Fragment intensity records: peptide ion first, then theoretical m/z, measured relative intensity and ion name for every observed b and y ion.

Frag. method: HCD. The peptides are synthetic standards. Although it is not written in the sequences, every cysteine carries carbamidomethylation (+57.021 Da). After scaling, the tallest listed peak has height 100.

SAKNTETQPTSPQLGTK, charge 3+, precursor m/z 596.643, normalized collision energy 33
147.113	3	y1
159.076	11	b2
248.160	3	y2
287.171	4	b3
305.182	10	y3
316.156	6	b6(2+)
322.192	6	y6(2+)
365.708	2	y7(2+)
366.680	8	b7(2+)
401.214	6	b4
418.266	13	y4
430.709	2	b8(2+)
464.759	30	y9(2+)
502.262	8	b5
546.325	4	y5
631.305	28	b6
643.377	55	y6
730.409	39	y7
732.352	10	b7
831.457	24	y8
860.411	12	b8
928.510	100	y9

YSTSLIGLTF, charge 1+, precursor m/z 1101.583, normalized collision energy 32
166.086	14	y1
251.103	72	b2
267.134	77	y2
437.239	26	y4
439.182	44	b4
550.324	21	y5
552.266	100	b5
665.350	21	b6
722.372	46	b7

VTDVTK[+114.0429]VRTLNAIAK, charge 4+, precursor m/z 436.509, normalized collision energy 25
147.113	16	y1
201.123	40	b2
201.639	3	y4(2+)
218.150	23	y2
316.150	13	b3
331.234	9	y3
402.271	13	y4
415.219	39	b4
443.605	13	y11(3+)
443.777	14	y8(2+)
476.628	10	y12(3+)
493.311	34	y9(2+)
514.970	11	y13(3+)
516.314	9	y5
548.653	28	y14(3+)
614.380	29	y10(2+)
664.904	100	y11(2+)
671.378	4	b11(2+)
706.896	7	b12(2+)
714.438	51	y12(2+)
730.446	4	y7
758.404	5	b6
771.952	15	y13(2+)

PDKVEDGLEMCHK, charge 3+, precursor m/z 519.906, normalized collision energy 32
147.113	54	y1
213.087	19	b2
284.172	31	y2
288.125	9	y4(2+)
341.182	13	b3
371.174	11	b7(2+)
437.699	18	y7(2+)
440.250	12	b4
444.202	21	y3
492.238	12	b9(2+)
495.213	9	y8(2+)
559.734	9	y9(2+)
569.293	16	b5
575.243	48	y4
673.316	26	y11(2+)
704.285	100	y5
730.829	23	y12(2+)
741.341	26	b7
817.370	11	y6
854.425	18	b8
874.391	18	y7
989.418	24	y8
1118.460	12	y9
1217.529	18	y10

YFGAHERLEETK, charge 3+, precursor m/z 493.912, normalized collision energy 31
147.113	10	y1
248.160	23	y2
311.139	5	b2
368.160	2	b3
377.203	3	y3
452.740	1	y7(2+)
506.246	1	y4
521.270	16	y8(2+)
552.267	2	b9(2+)
556.788	6	y9(2+)
585.299	100	y10(2+)
616.788	3	b10(2+)
619.330	2	y5
658.833	57	y11(2+)
904.473	5	y7
1041.532	6	y8

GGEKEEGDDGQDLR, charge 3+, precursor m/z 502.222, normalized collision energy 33
115.050	19	b2
175.119	28	y1
244.093	6	b3
266.148	3	y4(2+)
288.203	100	y2
294.659	3	y5(2+)
315.640	2	b6(2+)
352.172	2	y6(2+)
372.188	6	b4
401.664	3	b8(2+)
403.230	72	y3
409.686	1	y7(2+)
438.196	2	y8(2+)
459.178	2	b9(2+)
487.689	2	b10(2+)
501.230	15	b5
531.289	24	y4
588.310	63	y5
630.273	18	b6
631.286	9	y11(2+)
687.294	18	b7
695.808	2	y12(2+)
703.337	27	y6
802.321	13	b8
818.364	6	y7
875.385	5	y8
917.348	6	b9
974.370	3	b10
1004.428	2	y9
1133.471	2	y10

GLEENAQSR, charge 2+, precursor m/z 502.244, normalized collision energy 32
171.113	34	b2
175.119	5	y1
262.151	19	y2
300.155	8	b3
390.210	21	y3
461.247	24	y4
575.290	59	y5
704.332	71	y6
833.375	100	y7

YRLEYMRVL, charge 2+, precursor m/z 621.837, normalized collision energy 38
132.102	10	y1
231.170	10	y2
320.172	29	b2
387.271	8	y3
433.256	3	b3
506.755	54	b7(2+)
518.312	12	y4
540.305	11	y8(2+)
556.289	4	b8(2+)
562.298	51	b4
681.375	47	y5
725.362	57	b5
810.418	68	y6
856.402	32	b6
923.502	100	y7

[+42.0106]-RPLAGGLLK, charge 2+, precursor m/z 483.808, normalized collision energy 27
147.113	65	y1
199.119	33	b1
260.197	36	y2
297.672	4	b6(2+)
354.214	6	b7(2+)
373.281	3	y3
384.753	11	y8(2+)
409.256	3	b3
487.324	4	y5
558.361	4	y6
594.336	27	b6
707.420	100	b7
768.498	30	y8
820.504	82	b8

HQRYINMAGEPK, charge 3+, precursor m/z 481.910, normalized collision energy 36
147.113	41	y1
211.617	10	b3(2+)
244.166	100	y2
266.125	8	b2
293.148	14	b4(2+)
349.690	11	b5(2+)
406.712	83	b6(2+)
422.226	7	b3
430.230	6	y4
472.232	42	b7(2+)
501.267	11	y5
507.751	21	b8(2+)
536.261	26	b9(2+)
585.289	8	b4
600.783	6	b10(2+)
632.307	2	y6
653.832	2	y11(2+)
698.373	8	b5
812.416	34	b6
943.457	8	b7
1071.515	12	b9